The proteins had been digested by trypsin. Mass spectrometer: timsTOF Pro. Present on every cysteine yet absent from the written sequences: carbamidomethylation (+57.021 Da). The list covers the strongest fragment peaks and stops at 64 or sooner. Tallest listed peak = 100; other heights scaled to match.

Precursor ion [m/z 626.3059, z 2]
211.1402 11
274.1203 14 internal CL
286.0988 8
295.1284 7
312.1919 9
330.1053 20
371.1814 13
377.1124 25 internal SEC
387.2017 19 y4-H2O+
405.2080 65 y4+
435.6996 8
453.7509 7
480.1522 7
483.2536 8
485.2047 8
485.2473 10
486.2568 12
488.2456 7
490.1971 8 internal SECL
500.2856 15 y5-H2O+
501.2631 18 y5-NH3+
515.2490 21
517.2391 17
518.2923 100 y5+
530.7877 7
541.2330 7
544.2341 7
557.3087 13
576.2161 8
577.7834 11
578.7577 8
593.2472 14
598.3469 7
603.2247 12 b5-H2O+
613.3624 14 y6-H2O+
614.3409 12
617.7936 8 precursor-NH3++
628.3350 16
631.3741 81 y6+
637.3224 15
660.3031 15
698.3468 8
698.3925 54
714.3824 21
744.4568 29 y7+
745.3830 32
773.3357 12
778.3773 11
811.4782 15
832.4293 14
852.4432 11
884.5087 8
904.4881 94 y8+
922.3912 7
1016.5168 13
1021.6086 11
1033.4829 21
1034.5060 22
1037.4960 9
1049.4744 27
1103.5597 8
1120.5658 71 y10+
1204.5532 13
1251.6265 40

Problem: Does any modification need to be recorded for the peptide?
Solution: None to report.

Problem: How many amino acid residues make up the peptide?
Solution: The peptide is 11 residues long.

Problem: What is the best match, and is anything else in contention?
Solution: MSECLLLGSNK
Posterior probability: 0.99
Runners-up: n/a

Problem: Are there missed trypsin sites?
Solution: Zero.

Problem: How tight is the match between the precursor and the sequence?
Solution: Calc. m/z 626.3072, error -2.1 ppm.

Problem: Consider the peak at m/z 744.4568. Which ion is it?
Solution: The m/z 744.4568 peak is y7+, meaning the last 7 residues (LLLGSNK), charge 1+.

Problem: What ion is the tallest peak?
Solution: Peak at m/z 518.2923, assigned y5+: the last 5 residues (LGSNK), charge 1+.